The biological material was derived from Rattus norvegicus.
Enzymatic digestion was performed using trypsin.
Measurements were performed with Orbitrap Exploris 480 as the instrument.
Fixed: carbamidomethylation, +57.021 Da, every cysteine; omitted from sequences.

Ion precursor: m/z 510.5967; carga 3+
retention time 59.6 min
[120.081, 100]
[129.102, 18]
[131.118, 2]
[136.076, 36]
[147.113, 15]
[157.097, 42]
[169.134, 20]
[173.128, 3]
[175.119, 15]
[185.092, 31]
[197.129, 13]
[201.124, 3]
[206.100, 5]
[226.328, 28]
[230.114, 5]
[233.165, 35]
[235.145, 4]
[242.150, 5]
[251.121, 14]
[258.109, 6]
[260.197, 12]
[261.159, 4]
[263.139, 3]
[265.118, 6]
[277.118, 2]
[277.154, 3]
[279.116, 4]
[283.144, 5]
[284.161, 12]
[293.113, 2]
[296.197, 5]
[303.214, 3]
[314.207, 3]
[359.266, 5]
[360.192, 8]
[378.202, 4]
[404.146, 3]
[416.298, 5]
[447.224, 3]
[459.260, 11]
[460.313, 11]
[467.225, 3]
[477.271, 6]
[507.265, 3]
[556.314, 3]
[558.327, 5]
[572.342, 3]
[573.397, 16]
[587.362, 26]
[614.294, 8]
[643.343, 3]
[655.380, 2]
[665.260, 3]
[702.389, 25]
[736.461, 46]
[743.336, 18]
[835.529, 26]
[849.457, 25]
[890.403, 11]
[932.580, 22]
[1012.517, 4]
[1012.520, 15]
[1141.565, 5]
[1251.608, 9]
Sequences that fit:
  FLQEYFDGNLKR - high, 99%
PTMs: none
Monoisotopic mass: 1528.7674 Da
Mass error: +0.6 ppm
Matched intensity: 38%
Cleavages seen: 9 of 11
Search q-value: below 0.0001
Protein match: Protein disulfide-isomerase A3 (Pdia3, P11598)
Residues: 352-363
Species: Rattus norvegicus
Order not fixed by the main ion series: F1-L2, G8-N9
Ion assignments: 120.081 [Imm-F], 136.076 [Imm-Y], 175.119 [y1], 233.165 [a2], 261.159 [b2], 303.214 [y2], 416.298 [y3], 587.362 [y5], 702.389 [y6], 849.457 [y7], 1012.520 [y8], 1141.565 [y9], 1251.608 [y10-H2O]
Probable co-eluting peptide: MFEFYER [z=2] - 279.116 [b2], 467.225 [y3], 614.294 [y4], 743.336 [y5], 890.403 [y6]